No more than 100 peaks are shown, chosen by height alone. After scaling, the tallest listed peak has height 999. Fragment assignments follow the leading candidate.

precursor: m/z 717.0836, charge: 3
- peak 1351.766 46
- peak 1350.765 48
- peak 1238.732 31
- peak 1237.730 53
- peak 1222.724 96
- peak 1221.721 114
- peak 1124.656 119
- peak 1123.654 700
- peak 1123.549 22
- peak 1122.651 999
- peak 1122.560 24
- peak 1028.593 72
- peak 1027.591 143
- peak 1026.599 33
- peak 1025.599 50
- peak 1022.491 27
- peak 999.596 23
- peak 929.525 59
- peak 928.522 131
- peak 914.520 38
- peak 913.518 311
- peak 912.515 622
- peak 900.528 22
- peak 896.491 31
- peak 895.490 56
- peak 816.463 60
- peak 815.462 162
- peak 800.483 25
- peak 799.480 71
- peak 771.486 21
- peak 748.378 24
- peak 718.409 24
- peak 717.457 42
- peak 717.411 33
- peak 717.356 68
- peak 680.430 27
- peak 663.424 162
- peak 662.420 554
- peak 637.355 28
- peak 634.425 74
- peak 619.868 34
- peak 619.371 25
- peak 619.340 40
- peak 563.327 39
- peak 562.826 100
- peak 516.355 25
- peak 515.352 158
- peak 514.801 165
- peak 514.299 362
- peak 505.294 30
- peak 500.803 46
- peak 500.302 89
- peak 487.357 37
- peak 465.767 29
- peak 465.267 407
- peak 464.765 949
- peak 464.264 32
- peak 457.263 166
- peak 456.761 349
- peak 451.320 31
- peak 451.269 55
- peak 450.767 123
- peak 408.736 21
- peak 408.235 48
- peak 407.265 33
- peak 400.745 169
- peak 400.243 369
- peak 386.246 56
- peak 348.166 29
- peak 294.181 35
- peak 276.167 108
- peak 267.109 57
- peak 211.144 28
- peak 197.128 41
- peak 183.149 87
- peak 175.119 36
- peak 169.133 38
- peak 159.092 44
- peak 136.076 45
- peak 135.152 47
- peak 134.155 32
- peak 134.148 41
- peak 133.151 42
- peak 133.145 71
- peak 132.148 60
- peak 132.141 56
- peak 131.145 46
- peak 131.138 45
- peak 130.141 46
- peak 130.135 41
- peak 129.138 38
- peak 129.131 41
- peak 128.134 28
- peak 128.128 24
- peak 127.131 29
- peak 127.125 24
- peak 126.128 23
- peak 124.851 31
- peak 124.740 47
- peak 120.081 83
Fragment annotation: y(1) 175.119, y(2) 276.167, y(5) 619.340, y(7) 815.462, y(7)++ 408.235, y(8) 912.515, y(8)++ 456.761, y(9) 1025.599, y(10) 1122.651, y(11) 1221.721, y(12) 1350.765, b(2) 515.352, b(3) 662.420, b(4) 799.480, b(4)++ 400.243, b(5) 928.522, b(5)++ 464.765, b(6) 1027.591, b(6)++ 514.299, b(7)++ 562.826, b(8) 1237.730, b(8)++ 619.371, y(8)-NH3 895.490, b(6)-H2O++ 505.294, a(2) 487.357, a(3) 634.425, a(4) 771.486, a(5) 900.528, a(6) 999.596, int. VP-CO 169.133, int. PI-CO 183.149, int. VP 197.128, int. PI 211.144, int. HE 267.109, int. PPV 294.181, int. VPIP 407.265, int. PPVITE 637.355, Imm-F 120.081, reporter ion 126.128, reporter ion 127.125, reporter ion 127.131, reporter ion 128.128, reporter ion 128.134, reporter ion 129.131, reporter ion 129.138, reporter ion 130.135, reporter ion 130.141, reporter ion 131.138, reporter ion 131.145, reporter ion 132.141, reporter ion 132.148, reporter ion 133.145, reporter ion 133.151, reporter ion 134.148, reporter ion 134.155, reporter ion 135.152, b(4)++ isotope 400.745, y(7)++ isotope 408.736, y(8)++ isotope 457.263, b(5)++ isotope 465.267, b(5)++ 2nd isotope 465.767, b(6)++ isotope 514.801, b(2) isotope 516.355, b(7)++ isotope 563.327, b(8)++ isotope 619.868, b(3) isotope 663.424, b(4) isotope 800.483, y(7) isotope 816.463, y(8)-NH3 isotope 896.491, y(8) isotope 913.518, y(8) 2nd isotope 914.520, b(5) isotope 929.525, y(9) isotope 1026.599, b(6) isotope 1028.593, y(10) isotope 1123.654, y(10) 2nd isotope 1124.656, y(11) isotope 1222.724, b(8) isotope 1238.732, y(12) isotope 1351.766
Best match: [TMTpro]-PLFHEVPIPPVITETR
Confidence: 0.99
Modified residues: a TMTpro tag on the N-terminus
Molecular formula: C95[13C]7H162N22[15N]2O26
Theoretical neutral mass: 2148.2268 Da
Source protein: 480-kDa ankyrinG (Ank3, W6PPR4)
Position in protein: 2141-2156

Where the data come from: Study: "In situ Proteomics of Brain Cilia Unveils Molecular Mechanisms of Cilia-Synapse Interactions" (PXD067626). Sample: Mus musculus. The sample: extract: streptavidin-enriched biotinylated proteins; fraction: fraction 8. Digestion protease: trypsin. Fragmentation used: HCD.